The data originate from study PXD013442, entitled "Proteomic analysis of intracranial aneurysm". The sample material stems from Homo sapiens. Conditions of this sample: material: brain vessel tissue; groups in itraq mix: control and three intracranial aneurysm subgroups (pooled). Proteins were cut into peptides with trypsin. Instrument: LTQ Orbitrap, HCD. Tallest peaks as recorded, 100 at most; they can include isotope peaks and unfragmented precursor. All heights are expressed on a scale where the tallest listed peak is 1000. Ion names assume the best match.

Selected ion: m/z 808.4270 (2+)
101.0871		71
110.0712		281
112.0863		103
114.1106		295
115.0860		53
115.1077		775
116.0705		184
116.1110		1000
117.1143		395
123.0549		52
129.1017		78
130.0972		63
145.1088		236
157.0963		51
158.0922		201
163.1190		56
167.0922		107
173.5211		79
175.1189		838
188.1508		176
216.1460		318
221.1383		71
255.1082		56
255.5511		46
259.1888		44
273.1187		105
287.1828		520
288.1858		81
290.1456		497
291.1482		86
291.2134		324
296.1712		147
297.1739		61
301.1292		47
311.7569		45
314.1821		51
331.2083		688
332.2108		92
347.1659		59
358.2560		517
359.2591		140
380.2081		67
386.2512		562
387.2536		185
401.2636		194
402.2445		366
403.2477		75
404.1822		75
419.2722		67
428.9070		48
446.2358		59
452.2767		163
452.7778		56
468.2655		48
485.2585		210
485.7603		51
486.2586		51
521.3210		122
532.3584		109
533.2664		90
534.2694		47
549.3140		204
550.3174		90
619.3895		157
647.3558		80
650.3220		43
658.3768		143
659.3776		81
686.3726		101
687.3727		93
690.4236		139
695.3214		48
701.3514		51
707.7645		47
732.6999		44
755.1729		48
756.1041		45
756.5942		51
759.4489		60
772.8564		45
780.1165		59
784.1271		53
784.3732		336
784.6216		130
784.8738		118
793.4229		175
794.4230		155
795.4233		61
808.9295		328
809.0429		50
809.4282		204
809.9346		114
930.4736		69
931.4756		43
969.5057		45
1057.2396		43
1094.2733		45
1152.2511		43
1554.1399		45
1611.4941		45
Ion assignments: 175.12 y1 +R, 331.21 y3 +GV, 446.24 y4 +D, 533.27 y5 +S, 793.42 y7 +FI, 930.47 y8 +H, 216.15 b1 +(itraq4)-A, 287.18 b2 +A, 386.25 b3 +V, 549.31 b4 +Y, 686.37 b5 +H, 158.09 y1-17, 314.18 y3-17, 188.15 a1, 259.19 a2, 358.26 a3, 521.32 a4, 658.38 a5, 129.10 int. GV-28, 157.10 int. GV, 301.13 int. YH, 110.07 immonium H, 112.09 immonium R-17, 145.11 tag ion, 114.11 reporter ion, 115.11 reporter ion, 116.11 reporter ion, 117.11 reporter ion, 288.19 b2 isotope, 332.21 y3 isotope, 359.26 a3 isotope, 387.25 b3 isotope, 534.27 y5 isotope, 550.32 b4 isotope, 659.38 a5 isotope, 794.42 y7 isotope, 795.42 y7 2nd isotope, 931.48 y8 isotope
Suggested sequence: (itraq4)-AAVYHHFISDGVR
Posterior probability: 99%
Not ruled out: n/a
Mass error: +0.4 ppm
Intensity explained: 59%
Cleavages seen: 10 of 12
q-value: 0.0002
Protein match: Complement C3 (C3, P01024)
Residues: 914-926
Species: Homo sapiens
Precursor neutral mass: 1614.839 Da